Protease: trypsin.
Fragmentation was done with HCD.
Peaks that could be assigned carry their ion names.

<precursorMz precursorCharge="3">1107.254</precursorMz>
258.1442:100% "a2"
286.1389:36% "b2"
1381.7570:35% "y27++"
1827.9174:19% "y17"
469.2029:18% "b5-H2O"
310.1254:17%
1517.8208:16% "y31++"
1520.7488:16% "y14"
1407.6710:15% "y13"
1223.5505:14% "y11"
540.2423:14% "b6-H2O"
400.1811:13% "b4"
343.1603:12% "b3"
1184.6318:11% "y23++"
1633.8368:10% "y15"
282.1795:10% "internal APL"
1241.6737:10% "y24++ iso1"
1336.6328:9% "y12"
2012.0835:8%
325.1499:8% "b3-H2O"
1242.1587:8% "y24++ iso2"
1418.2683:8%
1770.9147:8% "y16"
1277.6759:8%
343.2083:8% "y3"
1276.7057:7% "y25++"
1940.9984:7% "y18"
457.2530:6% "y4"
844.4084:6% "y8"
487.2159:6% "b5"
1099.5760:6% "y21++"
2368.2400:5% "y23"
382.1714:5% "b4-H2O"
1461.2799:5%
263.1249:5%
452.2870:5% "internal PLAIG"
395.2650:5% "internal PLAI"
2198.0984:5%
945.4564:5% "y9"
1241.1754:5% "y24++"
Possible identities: {"(cam)-DLGGSAPLAIGLSVALGHLLAIDYTGC(cam)GINPAR": "70%"}
Measured neutral mass: 3318.740 Da